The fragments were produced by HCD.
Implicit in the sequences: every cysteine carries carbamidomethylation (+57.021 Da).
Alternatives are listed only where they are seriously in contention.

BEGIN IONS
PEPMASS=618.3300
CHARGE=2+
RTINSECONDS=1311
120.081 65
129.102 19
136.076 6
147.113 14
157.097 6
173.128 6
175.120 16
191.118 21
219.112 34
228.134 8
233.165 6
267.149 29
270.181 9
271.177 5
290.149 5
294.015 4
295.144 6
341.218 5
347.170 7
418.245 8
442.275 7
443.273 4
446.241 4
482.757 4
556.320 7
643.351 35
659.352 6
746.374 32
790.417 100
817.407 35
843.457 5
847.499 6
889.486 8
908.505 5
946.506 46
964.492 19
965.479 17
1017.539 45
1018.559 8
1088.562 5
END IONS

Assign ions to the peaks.
- 790.417: y7
- 120.081: immonium F
- 946.506: y9
- 1017.539: y10
- 643.351: y6
- 219.112: b2
- 191.118: a2
- 129.102: internal GV-CO
- 175.120: y1
- 228.134: internal AGV
- 889.486: y8
- 418.245: a5
- 556.320: y5
- 347.170: b4
- 442.275: y4
- 157.097: internal GV
- 290.149: b3
- 446.241: b5

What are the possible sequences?
FAAGVFSNPAVR
Est. probability: 0.99

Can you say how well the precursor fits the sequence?
We calculate m/z 618.3302, so the error is -0.3 ppm.

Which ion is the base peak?
That's y7 at m/z 790.417, in other words the last 7 residues (FSNPAVR), charge 1+.